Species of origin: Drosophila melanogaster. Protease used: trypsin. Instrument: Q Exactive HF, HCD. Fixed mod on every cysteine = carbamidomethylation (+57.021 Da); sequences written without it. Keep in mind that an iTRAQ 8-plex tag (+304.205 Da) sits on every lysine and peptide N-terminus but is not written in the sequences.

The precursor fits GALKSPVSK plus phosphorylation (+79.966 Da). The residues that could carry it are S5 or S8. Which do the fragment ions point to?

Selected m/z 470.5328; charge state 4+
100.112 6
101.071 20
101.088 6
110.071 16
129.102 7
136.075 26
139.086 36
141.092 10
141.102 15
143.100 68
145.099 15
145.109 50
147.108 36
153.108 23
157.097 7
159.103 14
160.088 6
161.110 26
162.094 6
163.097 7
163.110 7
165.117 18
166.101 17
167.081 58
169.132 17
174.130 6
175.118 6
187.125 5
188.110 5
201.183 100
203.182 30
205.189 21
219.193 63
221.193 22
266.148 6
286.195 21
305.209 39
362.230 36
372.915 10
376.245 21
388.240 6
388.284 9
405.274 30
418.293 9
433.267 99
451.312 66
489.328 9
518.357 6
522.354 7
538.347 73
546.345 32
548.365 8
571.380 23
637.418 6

Ion(s) y2 at 538.347 and y3 at 637.418: match for S5, no match for S8. With the modification at S5, the peptide reads GALKS(ph)PVSK.

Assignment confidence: 0.98
Fragment assignments: cleaved tag = 305.209; b1 = 362.230; a2 = 405.274; b2 = 433.267; y1 = 451.312; a3 = 518.357; y2 = 538.347; b3 = 546.345; y3 = 637.418